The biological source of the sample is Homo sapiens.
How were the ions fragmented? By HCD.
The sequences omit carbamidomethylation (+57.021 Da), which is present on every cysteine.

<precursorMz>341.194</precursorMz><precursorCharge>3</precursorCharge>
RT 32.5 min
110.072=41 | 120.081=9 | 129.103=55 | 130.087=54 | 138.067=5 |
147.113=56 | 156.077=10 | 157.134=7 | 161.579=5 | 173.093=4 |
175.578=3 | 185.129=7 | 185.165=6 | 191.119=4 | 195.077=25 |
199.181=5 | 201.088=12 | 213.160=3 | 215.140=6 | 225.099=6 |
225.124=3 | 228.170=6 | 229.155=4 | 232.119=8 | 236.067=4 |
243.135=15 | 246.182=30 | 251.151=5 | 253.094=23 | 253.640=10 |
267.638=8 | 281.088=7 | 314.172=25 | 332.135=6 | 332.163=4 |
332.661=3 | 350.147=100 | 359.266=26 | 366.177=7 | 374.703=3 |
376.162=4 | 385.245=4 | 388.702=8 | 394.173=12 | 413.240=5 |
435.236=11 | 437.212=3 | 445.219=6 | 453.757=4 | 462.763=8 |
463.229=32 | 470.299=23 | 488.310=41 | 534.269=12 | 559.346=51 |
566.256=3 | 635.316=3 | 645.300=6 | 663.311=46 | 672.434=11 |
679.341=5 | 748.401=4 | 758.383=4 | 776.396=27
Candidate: PDHLAELVK
Estimated confidence: very strong, 99%
Other candidates: none
Modified residues: none; Molecular formula: C46H76N12O14; Monoisotopic mass: 1020.5604 Da; Share of listed intensity explained: 90%; Bonds covered: 7 of 8; Protein match: Unconventional myosin-VI (MYO6, Q9UM54); Protein positions: 774-782; Species: Homo sapiens; Residues whose order the peaks leave open: D2-H3
Assigned peaks:
- imm(H), 110.072
- y(1)-H2O, 129.103
- y(1)-NH3, 130.087
- y(1), 147.113
- int. LA-CO, 157.134
- int. AE-CO, 173.093
- b(3)^2, 175.578
- int. LA, 185.129
- int. LV-CO, 185.165
- b(2)-H2O, 195.077
- int. AE, 201.088
- int. LV, 213.160
- int. EL-CO, 215.140
- int. DH-CO, 225.099
- int. EL-H2O, 225.124
- y(2)-H2O, 228.170
- y(2)-NH3, 229.155
- b(4)^2, 232.119
- int. EL, 243.135
- y(2), 246.182
- int. HL, 251.151
- int. DH, 253.094
- b(5)^2, 267.638
- int. LAE, 314.172
- b(3)-H2O, 332.135
- b(6)^2, 332.163
- b(3), 350.147
- y(3), 359.266
- int. DHL, 366.177
- b(7)^2, 388.702
- int. AELV, 413.240
- a(4), 435.236
- int. DHLA, 437.212
- b(4)-H2O, 445.219
- y(8)-H2O^2, 453.757
- y(8)^2, 462.763
- b(4), 463.229
- y(4)-H2O, 470.299
- y(4), 488.310
- b(5), 534.269
- y(5), 559.346
- a(6), 635.316
- b(6)-H2O, 645.300
- b(6), 663.311
- y(6), 672.434
- a(7), 748.401
- b(7)-H2O, 758.383
- b(7), 776.396